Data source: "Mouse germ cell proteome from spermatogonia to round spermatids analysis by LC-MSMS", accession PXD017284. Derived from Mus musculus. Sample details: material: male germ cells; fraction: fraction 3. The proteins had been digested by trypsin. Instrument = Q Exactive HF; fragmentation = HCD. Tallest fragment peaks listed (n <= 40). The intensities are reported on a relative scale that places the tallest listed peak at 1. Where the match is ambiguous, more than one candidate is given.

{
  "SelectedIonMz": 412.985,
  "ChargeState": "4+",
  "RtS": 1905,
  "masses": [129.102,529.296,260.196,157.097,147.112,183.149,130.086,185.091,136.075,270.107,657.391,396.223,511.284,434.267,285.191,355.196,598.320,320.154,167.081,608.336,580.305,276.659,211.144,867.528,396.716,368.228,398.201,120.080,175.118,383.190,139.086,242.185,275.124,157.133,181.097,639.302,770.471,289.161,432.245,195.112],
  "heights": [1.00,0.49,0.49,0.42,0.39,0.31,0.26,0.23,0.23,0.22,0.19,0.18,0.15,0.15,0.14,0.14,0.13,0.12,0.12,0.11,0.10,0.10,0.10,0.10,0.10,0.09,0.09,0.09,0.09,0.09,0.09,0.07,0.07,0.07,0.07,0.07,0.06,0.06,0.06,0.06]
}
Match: KGVEPSPSPIKPGDIK - 99%
Chemical formula: C74H125N19O23 | Monoisotopic mass: 1647.9196 Da | Matched intensity: 80% | Backbone bonds with an ion: 10 of 15 | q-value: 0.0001 | Protein match: Ubiquitin recognition factor in ER-associated degradation protein 1 (Ufd1, P70362) | Location: 240-255 | Observed mass: 1647.911 Da
Assigned peaks: 129.10 is y1-H2O | 130.09 is y1-NH3 | 147.11 is y1 | 157.10 is int. GV | 167.08 is int. PS-H2O | 183.15 is int. PI-CO | 185.09 is int. PS | 211.14 is int. PI | 242.19 is y2-H2O | 260.20 is y2 | 270.11 is int. PGD | 285.19 is b3 | 383.19 is b8-NH3^2 | 396.22 is b4-H2O | 398.20 is int. KPGD | 432.25 is y4 | 434.27 is y8^2 | 511.28 is b5 | 529.30 is y5 | 580.31 is b6-H2O | 598.32 is b6 | 608.34 is int. PIKPGD | 657.39 is y6 | 770.47 is y7 | 867.53 is y8